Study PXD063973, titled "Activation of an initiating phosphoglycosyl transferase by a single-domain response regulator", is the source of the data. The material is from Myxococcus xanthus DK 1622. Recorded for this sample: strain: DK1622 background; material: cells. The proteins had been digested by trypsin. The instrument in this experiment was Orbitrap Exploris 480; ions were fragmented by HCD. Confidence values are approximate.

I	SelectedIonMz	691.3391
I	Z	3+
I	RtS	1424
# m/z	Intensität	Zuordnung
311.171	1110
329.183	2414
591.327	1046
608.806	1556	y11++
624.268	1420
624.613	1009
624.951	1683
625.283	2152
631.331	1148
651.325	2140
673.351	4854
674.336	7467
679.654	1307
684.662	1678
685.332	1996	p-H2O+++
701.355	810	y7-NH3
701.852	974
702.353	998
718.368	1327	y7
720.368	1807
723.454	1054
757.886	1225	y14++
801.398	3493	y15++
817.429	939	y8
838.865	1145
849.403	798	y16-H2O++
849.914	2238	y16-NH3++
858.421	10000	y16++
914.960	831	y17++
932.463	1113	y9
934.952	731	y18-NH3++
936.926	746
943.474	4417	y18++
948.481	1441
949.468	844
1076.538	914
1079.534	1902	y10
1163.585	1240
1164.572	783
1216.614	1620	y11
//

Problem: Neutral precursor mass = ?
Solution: That works out to 2070.995 Da: (m/z − 1.00728) × 3.

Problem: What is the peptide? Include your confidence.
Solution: GEGINSNALHFDVANEASVK (high)

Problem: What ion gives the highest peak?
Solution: m/z 858.421 corresponds to y16++, i.e. the last 16 residues (NSNALHFDVANEASVK), charge 2+.

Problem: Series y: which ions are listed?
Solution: y7, y8, y9, y10, y11, y14, y15, y16, y17 and y18.

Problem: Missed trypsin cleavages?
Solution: No.